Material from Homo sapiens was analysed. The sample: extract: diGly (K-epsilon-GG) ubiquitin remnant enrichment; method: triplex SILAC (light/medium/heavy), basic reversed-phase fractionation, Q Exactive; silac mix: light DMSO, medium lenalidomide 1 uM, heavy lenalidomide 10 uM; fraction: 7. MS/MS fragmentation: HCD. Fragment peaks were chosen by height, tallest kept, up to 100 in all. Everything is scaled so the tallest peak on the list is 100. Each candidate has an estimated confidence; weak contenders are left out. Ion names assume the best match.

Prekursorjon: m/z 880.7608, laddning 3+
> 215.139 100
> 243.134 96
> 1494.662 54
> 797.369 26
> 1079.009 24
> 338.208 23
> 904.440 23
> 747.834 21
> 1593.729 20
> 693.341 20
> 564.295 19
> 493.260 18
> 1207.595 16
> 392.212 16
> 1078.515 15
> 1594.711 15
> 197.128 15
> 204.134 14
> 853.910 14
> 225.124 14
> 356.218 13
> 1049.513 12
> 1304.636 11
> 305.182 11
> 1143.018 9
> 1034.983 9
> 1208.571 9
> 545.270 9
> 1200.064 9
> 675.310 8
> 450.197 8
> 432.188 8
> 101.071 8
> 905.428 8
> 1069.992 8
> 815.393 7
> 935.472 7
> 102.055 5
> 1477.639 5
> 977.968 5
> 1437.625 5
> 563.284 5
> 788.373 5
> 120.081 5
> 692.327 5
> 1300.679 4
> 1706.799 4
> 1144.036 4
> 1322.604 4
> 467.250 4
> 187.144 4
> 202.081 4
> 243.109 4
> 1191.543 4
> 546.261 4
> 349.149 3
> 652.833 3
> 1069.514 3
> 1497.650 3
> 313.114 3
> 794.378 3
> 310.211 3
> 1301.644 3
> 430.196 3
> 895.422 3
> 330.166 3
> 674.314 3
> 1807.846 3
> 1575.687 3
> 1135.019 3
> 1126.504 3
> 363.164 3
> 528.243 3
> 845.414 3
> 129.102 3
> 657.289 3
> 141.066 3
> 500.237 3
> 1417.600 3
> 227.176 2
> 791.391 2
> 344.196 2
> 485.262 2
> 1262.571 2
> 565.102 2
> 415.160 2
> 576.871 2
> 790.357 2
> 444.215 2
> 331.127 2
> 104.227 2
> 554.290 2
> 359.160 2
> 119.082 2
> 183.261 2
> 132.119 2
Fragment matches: {"102.055": "a1", "120.081": "imm F", "202.081": "internal-SN", "215.139": "a2", "225.124": "b2-H2O", "243.134": "b2", "338.208": "b3-H2O", "349.149": "internal-SNF", "356.218": "b3", "363.164": "internal-NFT", "467.250": "b4-H2O", "485.262": "b4", "554.290": "b5-H2O", "747.834": "y15²⁺", "788.373": "y16-H2O²⁺", "797.369": "y16²⁺", "815.393": "b7-H2O", "845.414": "y17-NH3²⁺", "853.910": "y17²⁺", "895.422": "y18-H2O²⁺", "904.440": "y18²⁺", "977.968": "y19²⁺", "1034.983": "y20²⁺", "1049.513": "y10", "1069.514": "y21-H2O²⁺", "1069.992": "y21-NH3²⁺", "1078.515": "y21²⁺", "1079.009": "y21²⁺ isotope", "1143.018": "y22²⁺", "1207.595": "y12", "1301.644": "b12-NH3", "1304.636": "y13-H2O", "1322.604": "y13", "1437.625": "y14", "1477.639": "y15-NH3", "1494.662": "y15", "1593.729": "y16", "1706.799": "b16", "1807.846": "y18"}
Proposed sequence: ELLESNFTLVGDDGTN[Deamidated]KEATSTGKL [good]
Mass error: -7.9 ppm; Share of listed intensity explained: 65%; Bond coverage: 14 of 24; Protein: PAT complex subunit CCDC47 (CCDC47, Q96A33)